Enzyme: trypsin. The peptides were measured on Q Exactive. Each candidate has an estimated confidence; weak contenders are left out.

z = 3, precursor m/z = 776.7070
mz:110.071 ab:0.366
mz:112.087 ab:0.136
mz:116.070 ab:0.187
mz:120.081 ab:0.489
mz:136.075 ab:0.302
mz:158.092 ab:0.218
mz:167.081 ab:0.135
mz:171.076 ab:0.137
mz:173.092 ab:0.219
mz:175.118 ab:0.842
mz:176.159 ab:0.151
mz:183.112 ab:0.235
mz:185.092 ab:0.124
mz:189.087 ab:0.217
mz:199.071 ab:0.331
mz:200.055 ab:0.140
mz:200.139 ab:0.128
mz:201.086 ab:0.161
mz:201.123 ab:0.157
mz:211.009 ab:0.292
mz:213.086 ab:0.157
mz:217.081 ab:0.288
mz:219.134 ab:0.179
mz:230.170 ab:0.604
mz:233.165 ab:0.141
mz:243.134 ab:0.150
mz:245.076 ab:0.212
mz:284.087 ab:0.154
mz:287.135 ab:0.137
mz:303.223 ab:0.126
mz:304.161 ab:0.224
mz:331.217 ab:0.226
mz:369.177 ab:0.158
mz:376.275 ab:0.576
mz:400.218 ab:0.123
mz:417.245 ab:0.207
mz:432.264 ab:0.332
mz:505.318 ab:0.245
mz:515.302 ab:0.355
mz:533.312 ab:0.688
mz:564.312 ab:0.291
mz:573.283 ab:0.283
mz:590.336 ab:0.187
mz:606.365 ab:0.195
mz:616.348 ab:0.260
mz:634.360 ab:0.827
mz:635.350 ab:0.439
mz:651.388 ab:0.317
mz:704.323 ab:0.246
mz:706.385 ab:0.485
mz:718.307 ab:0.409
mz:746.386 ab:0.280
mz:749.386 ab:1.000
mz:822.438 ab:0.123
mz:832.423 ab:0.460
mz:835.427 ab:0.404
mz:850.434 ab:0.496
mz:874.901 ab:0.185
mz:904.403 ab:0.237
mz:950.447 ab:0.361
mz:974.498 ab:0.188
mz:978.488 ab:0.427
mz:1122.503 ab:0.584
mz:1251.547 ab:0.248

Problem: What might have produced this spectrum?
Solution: [TMT6plex]-TTTTN[Deamidated]TQVEGDDEAAFLER
Match probability: 99%

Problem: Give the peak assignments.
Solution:
b5	749.386
y1	175.118
b4	634.360
b3	533.312
whole tag	230.170
y10	1122.503
b6	850.434
imm(F)	120.081
y6	706.385
b6-H2O	832.423
y5	635.350
b7	978.488
y7	835.427
y8	950.447
b3-H2O	515.302
b2	432.264
internal TN[Deamidated]-H2O	199.071
y4	564.312
internal TN[Deamidated]	217.081
b4-H2O	616.348
y11	1251.547
a3	505.318
b1	331.217
y2	304.161
internal EA-CO	173.092
y1-NH3	158.092
internal TN[Deamidated]-CO	189.087
internal DE	245.076
y3	417.245
a4	606.365
internal EA	201.086
internal LE	243.134
y2-NH3	287.135
imm(R-NH3)	112.087
a1	303.223
a6	822.438
y3-NH3	400.218

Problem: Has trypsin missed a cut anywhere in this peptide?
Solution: The peptide contains none.